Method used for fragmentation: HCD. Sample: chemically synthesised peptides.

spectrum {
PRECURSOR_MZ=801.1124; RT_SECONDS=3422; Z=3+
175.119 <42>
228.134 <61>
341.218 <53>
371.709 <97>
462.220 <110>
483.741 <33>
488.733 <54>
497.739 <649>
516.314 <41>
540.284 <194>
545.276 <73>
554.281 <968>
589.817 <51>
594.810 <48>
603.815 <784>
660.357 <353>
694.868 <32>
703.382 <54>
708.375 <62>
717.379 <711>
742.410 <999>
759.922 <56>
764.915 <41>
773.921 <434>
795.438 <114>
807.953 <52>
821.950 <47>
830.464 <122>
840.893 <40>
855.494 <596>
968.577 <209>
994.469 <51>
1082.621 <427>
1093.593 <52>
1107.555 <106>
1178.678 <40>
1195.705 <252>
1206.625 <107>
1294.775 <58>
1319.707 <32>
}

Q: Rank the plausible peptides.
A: ESQRHAVDALVLNILPEVLER, 0.99

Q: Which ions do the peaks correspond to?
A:
* 742.410 = y(6)
* 554.281 = b(10)^2
* 603.815 = b(11)^2
* 717.379 = b(13)^2
* 497.739 = b(9)^2
* 855.494 = y(7)
* 773.921 = b(14)^2
* 1082.621 = y(9)
* 660.357 = b(12)^2
* 1195.705 = y(10)
* 968.577 = y(8)
* 830.464 = b(15)^2
* 795.438 = p-17^3
* 462.220 = b(8)^2
* 1206.625 = b(11)
* 1107.555 = b(10)
* 371.709 = y(6)^2
* 545.276 = b(10)-18^2
* 708.375 = b(13)-18^2
* 228.134 = internal LN
* 1294.775 = y(11)
* 488.733 = b(9)-18^2
* 341.218 = internal LNI
* 994.469 = b(9)
* 594.810 = b(11)-18^2
* 821.950 = b(15)-17^2
* 175.119 = y(1)
* 516.314 = y(4)
* 764.915 = b(14)-18^2
* 1178.678 = y(10)-17
* 1319.707 = b(12)